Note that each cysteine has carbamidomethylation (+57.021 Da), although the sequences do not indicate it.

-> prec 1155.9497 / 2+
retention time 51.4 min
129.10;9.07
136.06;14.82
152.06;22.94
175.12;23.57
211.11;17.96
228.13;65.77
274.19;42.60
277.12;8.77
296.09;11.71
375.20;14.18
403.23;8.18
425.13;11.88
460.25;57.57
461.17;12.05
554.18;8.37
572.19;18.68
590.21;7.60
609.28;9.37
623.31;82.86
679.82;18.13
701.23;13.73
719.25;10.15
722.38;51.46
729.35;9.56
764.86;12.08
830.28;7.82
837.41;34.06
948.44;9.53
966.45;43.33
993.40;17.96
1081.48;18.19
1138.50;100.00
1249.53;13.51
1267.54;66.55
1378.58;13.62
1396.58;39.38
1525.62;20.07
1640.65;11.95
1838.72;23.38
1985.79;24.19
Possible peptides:
* VQFES[Phospho]DEEEGDEDVYGEVR (prob. 99%)
Molecular formula: C93H136N23O44P
Calculated monoisotopic mass: 2309.8849 Da
Error: -0.0 ppm
Cleavages seen: 16 of 18
Taxon: Mus musculus
Marked peaks:
129.10;9.07 (?)
136.06;14.82 (?)
152.06;22.94 (?)
175.12;23.57 (y1)
211.11;17.96 (b2-NH3)
228.13;65.77 (b2)
274.19;42.60 (y2)
277.12;8.77 (int. FE)
296.09;11.71 (?)
375.20;14.18 (b3)
403.23;8.18 (y3)
425.13;11.88 (?)
460.25;57.57 (y4)
461.17;12.05 (?)
554.18;8.37 (?)
572.19;18.68 (?)
590.21;7.60 (?)
609.28;9.37 (?)
623.31;82.86 (y5)
679.82;18.13 (?)
701.23;13.73 (?)
719.25;10.15 (?)
722.38;51.46 (y6)
729.35;9.56 (?)
764.86;12.08 (?)
830.28;7.82 (?)
837.41;34.06 (y7)
948.44;9.53 (y8-H2O)
966.45;43.33 (y8)
993.40;17.96 (y17-H3PO4++)
1081.48;18.19 (y9)
1138.50;100.00 (y10)
1249.53;13.51 (y11-H2O)
1267.54;66.55 (y11)
1378.58;13.62 (y12-H2O)
1396.58;39.38 (y12)
1525.62;20.07 (y13)
1640.65;11.95 (y14)
1838.72;23.38 (y16-H3PO4)
1985.79;24.19 (y17-H3PO4)

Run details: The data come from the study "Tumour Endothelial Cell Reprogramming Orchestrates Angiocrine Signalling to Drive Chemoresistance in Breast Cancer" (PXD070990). The specimen is from Mus musculus. The proteins underwent trypsin digestion. Measurements were performed with Q Exactive as the instrument.